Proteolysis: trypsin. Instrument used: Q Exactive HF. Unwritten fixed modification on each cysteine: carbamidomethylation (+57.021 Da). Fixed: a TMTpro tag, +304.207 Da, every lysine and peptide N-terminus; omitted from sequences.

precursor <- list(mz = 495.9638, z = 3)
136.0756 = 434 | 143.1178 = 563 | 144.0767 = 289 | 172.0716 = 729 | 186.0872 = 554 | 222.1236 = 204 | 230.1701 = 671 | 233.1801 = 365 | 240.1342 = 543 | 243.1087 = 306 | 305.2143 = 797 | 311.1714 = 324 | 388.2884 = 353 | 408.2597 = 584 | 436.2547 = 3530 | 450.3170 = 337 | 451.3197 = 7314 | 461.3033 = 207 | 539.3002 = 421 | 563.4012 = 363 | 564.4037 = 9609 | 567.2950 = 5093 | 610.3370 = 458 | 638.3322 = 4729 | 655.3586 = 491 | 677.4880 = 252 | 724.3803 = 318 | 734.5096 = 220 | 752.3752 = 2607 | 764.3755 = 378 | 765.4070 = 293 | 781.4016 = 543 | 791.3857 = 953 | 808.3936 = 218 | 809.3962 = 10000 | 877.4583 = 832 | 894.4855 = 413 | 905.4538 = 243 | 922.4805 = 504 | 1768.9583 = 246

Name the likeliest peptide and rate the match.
{"MMANGILK": 0.99}

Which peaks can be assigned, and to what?
144.0767 int(NG-CO)
172.0716 int(NG)
186.0872 int(AN)
243.1087 int(ANG)
305.2143 tag ion
408.2597 a_1
436.2547 b_1
451.3197 y_1
539.3002 a_2
564.4037 y_2
567.2950 b_2
610.3370 a_3
638.3322 b_3
677.4880 y_3
724.3803 a_4
734.5096 y_4
752.3752 b_4
781.4016 a_5
791.3857 b_5-H2O
809.3962 b_5
894.4855 a_6
905.4538 b_6-NH3
922.4805 b_6

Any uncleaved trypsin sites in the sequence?
No, none.

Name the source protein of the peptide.
Adenosylhomocysteinase (Ahcy, P10760), residues 167 to 174.

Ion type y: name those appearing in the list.
y1, y2, y3 and y4.